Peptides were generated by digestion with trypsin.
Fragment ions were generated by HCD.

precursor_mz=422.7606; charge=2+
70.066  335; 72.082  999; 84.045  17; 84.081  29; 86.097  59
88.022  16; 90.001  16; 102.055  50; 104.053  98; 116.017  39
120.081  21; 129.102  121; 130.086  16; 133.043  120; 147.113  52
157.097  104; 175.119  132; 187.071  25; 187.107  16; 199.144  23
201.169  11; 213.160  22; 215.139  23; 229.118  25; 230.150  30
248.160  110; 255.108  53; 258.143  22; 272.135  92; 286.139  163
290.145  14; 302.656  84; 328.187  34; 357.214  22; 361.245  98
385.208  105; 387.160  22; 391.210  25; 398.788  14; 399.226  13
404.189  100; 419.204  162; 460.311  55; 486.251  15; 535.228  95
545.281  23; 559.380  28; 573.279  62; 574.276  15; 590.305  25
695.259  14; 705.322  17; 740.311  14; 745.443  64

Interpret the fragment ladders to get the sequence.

Charge 2+ and m/z 422.7606 put the neutral mass of the precursor at 843.507 Da.

y series, reading in from the C-terminus, initial value water plus a proton (19.018):
y1 147.113: +128.095 = K
y2 248.160: +101.047 = T
y3 361.245: +113.085 = L/I
y4 460.311: +99.066 = V
y5 559.380: +99.069 = V
y? 745.443: +186.063 = a gap that could be W, or A + D, or E + G
Gap from the last y ion to MH+: 99.07 = V

b ions: N-terminus first, starting mass one proton (1.007):
b? 157.097: +156.090 = a gap that could be R, or G + V
b? 286.139: +129.042 = E
b? 385.208: +99.069 = V

b 157.097 plus y 745.443 differs from the neutral mass plus two protons by 57.02 = G

Calculated mass 843.507 Da; matched peptide VGEVVITK. Telling L from I takes more than these masses.

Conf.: 0.99
What each peak is:
- 72.08: immonium V
- 84.05: immonium E-H2O
- 84.08: immonium K-NH3
- 86.10: immonium L/I
- 102.06: immonium E
- 129.10: a2+
- 130.09: y1-NH3+
- 147.11: y1+
- 157.10: b2+
- 187.07: int GE
- 199.14: int VV
- 213.16: int VI
- 215.14: int IT
- 229.12: int EV
- 230.15: y2-H2O+
- 248.16: y2+
- 258.14: a3+
- 286.14: b3+
- 328.19: int EVV
- 357.21: a4+
- 361.25: y3+
- 385.21: b4+
- 460.31: y4+
- 559.38: y5+
- 745.44: y7+
Probable co-eluting peptide: DRFPGC[Carbamidomethyl]MNDR (3+), giving y1+ 175.12, b2+ 272.14, y2+ 290.15, y3+ 404.19, b3+ 419.20, y4+ 535.23, b5+ 573.28, y5+ 695.26